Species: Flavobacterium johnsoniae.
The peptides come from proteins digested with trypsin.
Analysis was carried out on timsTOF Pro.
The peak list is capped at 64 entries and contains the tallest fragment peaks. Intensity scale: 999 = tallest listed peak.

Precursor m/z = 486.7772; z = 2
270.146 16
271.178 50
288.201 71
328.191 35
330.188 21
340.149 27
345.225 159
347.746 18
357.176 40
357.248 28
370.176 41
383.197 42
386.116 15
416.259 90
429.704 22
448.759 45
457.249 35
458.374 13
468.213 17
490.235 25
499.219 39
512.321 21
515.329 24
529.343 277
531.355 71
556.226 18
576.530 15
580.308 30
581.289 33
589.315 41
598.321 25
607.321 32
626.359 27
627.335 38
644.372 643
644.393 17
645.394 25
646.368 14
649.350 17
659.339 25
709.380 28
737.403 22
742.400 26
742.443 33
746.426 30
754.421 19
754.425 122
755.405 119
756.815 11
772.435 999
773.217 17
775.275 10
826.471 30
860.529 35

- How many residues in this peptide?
  Length: 9 residues.

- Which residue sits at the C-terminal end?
  Arginine (R)

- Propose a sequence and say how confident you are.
  1. SIQDLAGLR - firm

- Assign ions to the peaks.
  m/z 772.435: y7
m/z 644.372: y6
m/z 529.343: y5
m/z 345.225: y3
m/z 755.405: y7-NH3
m/z 416.259: y4
m/z 288.201: y2
m/z 271.178: y2-NH3
m/z 357.176: int IQD
m/z 627.335: y6-NH3
m/z 328.191: y3-NH3
m/z 626.359: y6-H2O
m/z 512.321: y5-NH3
m/z 754.421: y7-H2O

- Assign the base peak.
  m/z 772.435 is due to y7, that is, the last 7 residues (QDLAGLR), charge 1+.

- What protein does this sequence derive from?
  ATP phosphoribosyltransferase (hisG, A0A1M5SSD8), residues 106 to 114.

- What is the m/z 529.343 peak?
  Ion y5 is the peak at m/z 529.343: the last 5 residues (LAGLR), charge 1+.

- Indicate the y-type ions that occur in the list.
  y2, y3, y4, y5, y6 and y7.